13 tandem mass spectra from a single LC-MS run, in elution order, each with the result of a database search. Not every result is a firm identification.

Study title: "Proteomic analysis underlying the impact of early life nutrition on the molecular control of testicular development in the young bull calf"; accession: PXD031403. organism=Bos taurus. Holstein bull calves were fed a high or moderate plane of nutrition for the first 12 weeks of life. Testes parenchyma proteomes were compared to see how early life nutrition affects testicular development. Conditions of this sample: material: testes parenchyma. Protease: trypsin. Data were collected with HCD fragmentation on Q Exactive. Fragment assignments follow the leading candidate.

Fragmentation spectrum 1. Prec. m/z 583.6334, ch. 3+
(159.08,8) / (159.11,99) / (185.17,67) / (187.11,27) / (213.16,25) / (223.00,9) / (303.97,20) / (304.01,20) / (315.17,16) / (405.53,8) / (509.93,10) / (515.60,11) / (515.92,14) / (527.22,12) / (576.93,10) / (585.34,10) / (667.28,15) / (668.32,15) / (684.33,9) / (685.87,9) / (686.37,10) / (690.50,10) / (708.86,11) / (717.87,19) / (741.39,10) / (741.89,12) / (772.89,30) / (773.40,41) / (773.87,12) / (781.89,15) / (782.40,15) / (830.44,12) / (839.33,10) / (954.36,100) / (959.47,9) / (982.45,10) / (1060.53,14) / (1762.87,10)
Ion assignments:
  159.11 a2+
  187.11 b2+
  315.17 b3+
  585.34 y5+
  668.32 y12++
  685.87 y13-CH4SO++
  708.86 y13-H2O++
  717.87 y13++
  772.89 y14-H2O++
  773.40 b7-NH3+
  781.89 y14++
  830.44 y8+
  959.47 y9+
  1060.53 y10+
Candidate sequences:
- SVQVM(ox)KTEGSTTTHVK	90%

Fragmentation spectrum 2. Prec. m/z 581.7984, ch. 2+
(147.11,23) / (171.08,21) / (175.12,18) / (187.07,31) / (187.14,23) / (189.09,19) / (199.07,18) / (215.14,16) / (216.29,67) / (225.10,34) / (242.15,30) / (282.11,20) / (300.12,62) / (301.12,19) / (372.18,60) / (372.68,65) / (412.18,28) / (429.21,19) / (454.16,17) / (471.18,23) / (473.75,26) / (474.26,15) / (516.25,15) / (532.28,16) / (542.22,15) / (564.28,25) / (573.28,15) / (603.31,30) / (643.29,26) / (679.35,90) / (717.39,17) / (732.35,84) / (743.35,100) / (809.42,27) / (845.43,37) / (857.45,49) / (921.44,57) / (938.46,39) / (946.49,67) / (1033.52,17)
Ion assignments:
  175.12 y1+
  242.15 b2+
  516.25 y9-H2O++
  573.28 parent-NH3++
  717.39 y6+
  743.35 b7-H2O+
  857.45 y8-CH4SO+
  921.44 y8+
Candidate sequences:
- LQGM(ox)SEVVQR	90%

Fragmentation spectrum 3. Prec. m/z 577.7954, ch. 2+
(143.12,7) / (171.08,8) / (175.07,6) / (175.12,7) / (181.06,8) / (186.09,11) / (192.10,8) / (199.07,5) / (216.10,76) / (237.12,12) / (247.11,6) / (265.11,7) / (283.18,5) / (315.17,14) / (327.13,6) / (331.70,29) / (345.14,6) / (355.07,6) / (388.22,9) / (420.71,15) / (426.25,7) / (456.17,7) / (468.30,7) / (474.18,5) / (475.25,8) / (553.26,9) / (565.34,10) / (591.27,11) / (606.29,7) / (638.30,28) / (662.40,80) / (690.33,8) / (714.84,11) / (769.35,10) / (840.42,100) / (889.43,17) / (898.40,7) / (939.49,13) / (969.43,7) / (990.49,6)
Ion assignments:
  175.12 y1+
  199.07 b2-NH3+
  216.10 b2+
  315.17 b3+
  420.71 y8++
  426.25 y4+
  840.42 y8+
  939.49 y9+
Candidate sequences:
- SQVPSTEGPPR	90%

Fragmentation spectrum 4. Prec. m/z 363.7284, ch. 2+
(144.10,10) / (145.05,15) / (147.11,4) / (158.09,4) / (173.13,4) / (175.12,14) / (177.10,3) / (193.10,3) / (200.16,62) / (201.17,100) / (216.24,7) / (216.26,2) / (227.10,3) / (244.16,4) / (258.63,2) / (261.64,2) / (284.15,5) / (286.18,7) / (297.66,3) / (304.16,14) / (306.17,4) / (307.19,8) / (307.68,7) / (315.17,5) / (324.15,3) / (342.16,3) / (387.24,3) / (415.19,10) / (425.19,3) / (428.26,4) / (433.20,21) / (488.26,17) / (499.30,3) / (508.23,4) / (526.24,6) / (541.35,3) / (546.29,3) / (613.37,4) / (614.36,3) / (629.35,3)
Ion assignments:
  147.11 y1+
  307.19 y6++
  613.37 y6+
Candidate sequences:
- LPQAAVK	85%
- other	15%

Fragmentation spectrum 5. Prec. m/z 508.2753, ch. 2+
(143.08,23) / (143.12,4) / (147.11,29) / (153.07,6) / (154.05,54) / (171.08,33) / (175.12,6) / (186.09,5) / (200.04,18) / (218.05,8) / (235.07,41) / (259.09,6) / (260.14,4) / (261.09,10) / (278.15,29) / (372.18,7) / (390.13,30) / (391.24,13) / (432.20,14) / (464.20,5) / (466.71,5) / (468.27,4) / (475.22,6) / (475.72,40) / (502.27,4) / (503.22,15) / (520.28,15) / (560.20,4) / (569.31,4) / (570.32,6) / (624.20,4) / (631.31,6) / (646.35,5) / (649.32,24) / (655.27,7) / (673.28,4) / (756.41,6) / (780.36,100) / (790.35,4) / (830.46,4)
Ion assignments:
  147.11 y1+
  186.09 b2+
  646.35 y5+
  830.46 y7+
Candidate sequences:
- ANALEEQLK	60%
- other	40%
Probably co-isolated: SM(ox)MEEIMK (2+), giving b2+ 235.07, y2+ 278.15, y3+ 391.24, y4+ 520.28, b5+ 624.20, y5+ 649.32, y6+ 780.36

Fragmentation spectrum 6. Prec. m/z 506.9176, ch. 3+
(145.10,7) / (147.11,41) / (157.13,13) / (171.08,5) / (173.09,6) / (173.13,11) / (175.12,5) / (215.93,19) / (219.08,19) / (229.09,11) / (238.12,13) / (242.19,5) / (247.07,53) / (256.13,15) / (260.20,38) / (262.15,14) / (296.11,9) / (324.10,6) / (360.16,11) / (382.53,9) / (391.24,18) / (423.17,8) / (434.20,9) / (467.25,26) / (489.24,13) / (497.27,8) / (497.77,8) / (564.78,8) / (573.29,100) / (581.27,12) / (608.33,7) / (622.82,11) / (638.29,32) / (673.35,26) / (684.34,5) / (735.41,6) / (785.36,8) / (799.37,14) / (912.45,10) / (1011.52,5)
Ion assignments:
  147.11 y1+
  157.13 a2+
  638.29 y5-NH3+
  799.37 y7+
  912.45 y8+
  1011.52 y9+
Candidate sequences:
- ALC(cam)YVISGQDQHK	90%
Probably co-isolated: GGNFGFGDSR (2+), giving y1+ 175.12, b3+ 229.09, y2+ 262.15, y4+ 434.20, y5+ 581.27, y7+ 785.36

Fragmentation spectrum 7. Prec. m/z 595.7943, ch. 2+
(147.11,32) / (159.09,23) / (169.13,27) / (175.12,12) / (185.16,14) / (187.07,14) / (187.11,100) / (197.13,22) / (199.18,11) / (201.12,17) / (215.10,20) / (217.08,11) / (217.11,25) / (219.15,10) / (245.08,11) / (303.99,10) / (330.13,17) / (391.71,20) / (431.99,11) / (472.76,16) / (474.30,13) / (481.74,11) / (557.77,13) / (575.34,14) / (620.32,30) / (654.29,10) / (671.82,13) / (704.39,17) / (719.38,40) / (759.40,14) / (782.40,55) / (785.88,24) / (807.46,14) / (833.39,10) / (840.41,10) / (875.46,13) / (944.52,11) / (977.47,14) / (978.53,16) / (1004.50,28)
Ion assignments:
  175.12 y1+
  187.07 b2+
  620.32 y6+
  719.38 y7+
  875.46 y9+
  1004.50 y10+
Candidate sequences:
- GEEGVVGFSGPR	90%

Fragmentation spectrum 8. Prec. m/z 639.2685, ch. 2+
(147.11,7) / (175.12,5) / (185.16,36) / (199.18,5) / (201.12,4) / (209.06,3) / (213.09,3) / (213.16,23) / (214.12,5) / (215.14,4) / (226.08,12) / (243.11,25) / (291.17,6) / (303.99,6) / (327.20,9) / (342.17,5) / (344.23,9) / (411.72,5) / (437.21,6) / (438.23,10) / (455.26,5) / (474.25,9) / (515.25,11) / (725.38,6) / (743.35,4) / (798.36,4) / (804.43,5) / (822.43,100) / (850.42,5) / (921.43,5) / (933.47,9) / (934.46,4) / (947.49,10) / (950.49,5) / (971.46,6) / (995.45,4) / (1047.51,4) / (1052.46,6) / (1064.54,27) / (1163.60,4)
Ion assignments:
  175.12 y1+
  342.17 y5++
  437.21 y3+
  798.36 y6+
Candidate sequences:
- M(ox)ANM(ox)DFVFDR	90%
Probably co-isolated: IVNQPSSLFGSK (2+), giving y1+ 147.11, b2+ 213.16, y3+ 291.17, b3+ 327.20, y4+ 438.23, b4+ 455.26, y7+ 725.38, y8+ 822.43, y10+ 1064.54, y11+ 1163.60

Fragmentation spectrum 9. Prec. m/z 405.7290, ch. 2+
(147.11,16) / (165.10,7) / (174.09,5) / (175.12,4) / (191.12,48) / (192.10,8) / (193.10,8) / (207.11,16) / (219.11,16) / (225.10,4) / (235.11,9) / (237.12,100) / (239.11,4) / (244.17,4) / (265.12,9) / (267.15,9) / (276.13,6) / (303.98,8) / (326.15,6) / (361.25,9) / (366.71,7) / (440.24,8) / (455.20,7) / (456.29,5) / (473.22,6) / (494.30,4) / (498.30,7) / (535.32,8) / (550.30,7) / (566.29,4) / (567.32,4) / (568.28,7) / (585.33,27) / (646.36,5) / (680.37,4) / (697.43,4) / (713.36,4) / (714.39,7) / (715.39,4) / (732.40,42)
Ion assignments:
  147.11 y1+
  550.30 y5+
  646.36 y6-NH3+
Candidate sequences:
- FIQAFGK	85%
- other	15%
Probably co-isolated: TYAFFSHTIK (3+), giving b2+ 265.12, y3+ 361.25, y4+ 498.30, y5+ 585.33, y6+ 732.40

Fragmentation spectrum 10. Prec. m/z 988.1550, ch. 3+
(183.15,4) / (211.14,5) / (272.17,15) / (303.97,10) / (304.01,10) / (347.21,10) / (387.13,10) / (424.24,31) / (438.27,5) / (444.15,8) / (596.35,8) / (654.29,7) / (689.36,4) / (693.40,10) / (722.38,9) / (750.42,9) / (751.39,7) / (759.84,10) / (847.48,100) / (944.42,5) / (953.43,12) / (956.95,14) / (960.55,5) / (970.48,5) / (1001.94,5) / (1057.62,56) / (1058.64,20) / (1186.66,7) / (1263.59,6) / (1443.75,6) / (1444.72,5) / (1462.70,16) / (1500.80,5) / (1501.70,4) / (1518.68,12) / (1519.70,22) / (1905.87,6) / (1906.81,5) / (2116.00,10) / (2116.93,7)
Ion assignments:
  183.15 int. LP-CO
  211.14 int. LP
  272.17 y2+
  347.21 y6++
  387.13 int. PC(cam)E
  424.24 y8++
  438.27 b5+
  444.15 int. GPC(cam)E
  596.35 y5+
  693.40 y6+
  722.38 y13++
  750.42 y7+
  847.48 y8+
  944.42 b19-H2O++
  953.43 b19++
  960.55 y9+
  1001.94 b20++
  1057.62 y10+
  1186.66 y11+
  1443.75 y13+
  1462.70 b15+
  1501.70 b16-H2O+
  1519.70 b16+
  1905.87 b19+
  2116.00 b21+
Candidate sequences:
- AGLPVPHTNTGDSSQGPC(cam)EPLPGPPVQPR	90%

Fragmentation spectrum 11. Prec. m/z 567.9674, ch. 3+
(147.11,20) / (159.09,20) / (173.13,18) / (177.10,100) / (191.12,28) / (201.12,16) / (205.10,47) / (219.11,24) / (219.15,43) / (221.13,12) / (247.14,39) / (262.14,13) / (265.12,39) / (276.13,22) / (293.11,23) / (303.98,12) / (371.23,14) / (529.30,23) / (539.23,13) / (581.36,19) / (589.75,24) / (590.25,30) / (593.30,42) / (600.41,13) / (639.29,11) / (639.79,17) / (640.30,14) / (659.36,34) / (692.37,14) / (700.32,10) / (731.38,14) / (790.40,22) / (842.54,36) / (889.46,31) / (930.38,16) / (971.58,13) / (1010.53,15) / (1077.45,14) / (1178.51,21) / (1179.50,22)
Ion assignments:
  147.11 y1+
  159.09 Imm-W
  371.23 b3+
  529.30 y5-CH4SO+
  581.36 b5+
  593.30 y5+
  692.37 y6+
  1010.53 b8+
Candidate sequences:
- KLEPIWNEVGLEM(ox)K	90%
Probably co-isolated: GFAFVTFDDHDSVDK (3+), giving b2+ 205.10, y2+ 262.14, b3+ 276.13, y6+ 700.32, y8+ 930.38, y9+ 1077.45

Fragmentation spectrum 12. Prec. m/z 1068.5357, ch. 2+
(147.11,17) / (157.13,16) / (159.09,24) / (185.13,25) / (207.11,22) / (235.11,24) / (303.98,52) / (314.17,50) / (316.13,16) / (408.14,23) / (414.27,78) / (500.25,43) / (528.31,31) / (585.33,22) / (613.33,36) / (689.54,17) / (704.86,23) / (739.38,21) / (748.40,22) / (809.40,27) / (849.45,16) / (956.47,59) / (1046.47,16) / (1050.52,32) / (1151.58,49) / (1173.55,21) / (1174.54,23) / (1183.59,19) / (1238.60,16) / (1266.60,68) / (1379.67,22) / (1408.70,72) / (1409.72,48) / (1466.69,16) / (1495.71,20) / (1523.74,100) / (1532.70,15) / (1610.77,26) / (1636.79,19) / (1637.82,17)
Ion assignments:
  147.11 y1+
  157.13 a2+
  159.09 Imm-W
  185.13 b2+
  314.17 b3+
  316.13 int. EW
  414.27 y4+
  500.25 b4+
  528.31 y5+
  585.33 a5+
  613.33 b5+
  739.38 b7-H2O+
  748.40 y7+
  849.45 y8+
  1050.52 y11+
  1151.58 y12+
  1266.60 y13+
  1379.67 y14+
  1466.69 y15+
  1523.74 y16+
  1636.79 y17+
Candidate sequences:
- ALEWLGSIDTGGSTGYNPGLK	99%
Probably co-isolated: AYYEDSPQQVFSAEFEVK (2+), giving b2+ 235.11, y7+ 809.40, y8+ 956.47, y10+ 1183.59, y12+ 1408.70, y14+ 1610.77

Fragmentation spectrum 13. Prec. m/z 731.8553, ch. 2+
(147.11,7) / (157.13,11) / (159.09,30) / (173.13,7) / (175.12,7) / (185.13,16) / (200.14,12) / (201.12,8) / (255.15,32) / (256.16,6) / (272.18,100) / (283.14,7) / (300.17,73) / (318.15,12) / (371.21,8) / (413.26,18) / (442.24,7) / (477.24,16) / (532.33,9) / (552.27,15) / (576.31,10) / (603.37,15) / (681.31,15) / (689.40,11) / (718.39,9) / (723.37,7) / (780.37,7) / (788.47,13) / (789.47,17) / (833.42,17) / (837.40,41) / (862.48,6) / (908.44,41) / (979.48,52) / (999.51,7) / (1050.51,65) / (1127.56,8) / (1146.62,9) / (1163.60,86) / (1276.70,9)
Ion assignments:
  175.12 y1+
  318.15 b3-H2O+
  532.33 y4+
  603.37 y5+
  718.39 y6+
  833.42 y7+
  1127.56 y9+
Candidate sequences:
- FSTFFDDAPIFR	90%
Probably co-isolated: WLLAAAGVEFEEK (2+), giving y1+ 147.11, b2+ 300.17, b3+ 413.26, y4+ 552.27, y7+ 837.40, y8+ 908.44, y9+ 979.48, y10+ 1050.51, y11+ 1163.60